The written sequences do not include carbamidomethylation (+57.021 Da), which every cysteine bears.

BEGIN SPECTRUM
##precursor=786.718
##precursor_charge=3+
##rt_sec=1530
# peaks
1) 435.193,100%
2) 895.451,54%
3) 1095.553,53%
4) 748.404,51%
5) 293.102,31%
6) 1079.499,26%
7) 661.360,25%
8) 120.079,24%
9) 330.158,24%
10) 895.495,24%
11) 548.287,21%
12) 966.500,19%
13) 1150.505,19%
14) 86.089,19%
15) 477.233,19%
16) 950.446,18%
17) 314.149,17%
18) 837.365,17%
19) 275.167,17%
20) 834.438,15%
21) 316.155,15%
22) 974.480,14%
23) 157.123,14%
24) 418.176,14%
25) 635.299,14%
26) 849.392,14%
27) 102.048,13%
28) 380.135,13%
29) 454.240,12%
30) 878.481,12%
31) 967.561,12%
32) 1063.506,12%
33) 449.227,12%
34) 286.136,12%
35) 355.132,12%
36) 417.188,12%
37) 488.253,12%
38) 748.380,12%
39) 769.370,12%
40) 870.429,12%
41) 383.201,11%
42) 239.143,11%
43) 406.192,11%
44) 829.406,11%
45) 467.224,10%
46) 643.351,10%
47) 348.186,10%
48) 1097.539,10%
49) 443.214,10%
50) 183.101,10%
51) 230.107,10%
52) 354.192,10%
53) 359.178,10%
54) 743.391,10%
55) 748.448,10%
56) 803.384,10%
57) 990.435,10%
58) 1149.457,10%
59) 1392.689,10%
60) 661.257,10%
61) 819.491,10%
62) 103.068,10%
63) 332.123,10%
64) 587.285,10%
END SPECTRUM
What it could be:
1. AIYESASDLEALEAFSLLCQK | low, 60%
2. AIYESASDIEALEAFSLLCQK | very low, 35%
Mass alone cannot separate the I and L versions.
Fragment annotation for the leading candidate: 120.079 -> Imm-F; 275.167 -> y2; 348.186 -> b3; 417.188 -> y3-H2O; 418.176 -> y3-NH3; 435.193 -> y3; 443.214 -> internal-EALE; 477.233 -> b4; 548.287 -> y4; 635.299 -> b6; 661.360 -> y5; 748.404 -> y6; 837.365 -> b8; 950.446 -> b9; 966.500 -> y8; 1079.499 -> b10; 1095.553 -> y9; 1150.505 -> b11

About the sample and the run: The digest was prepared with trypsin.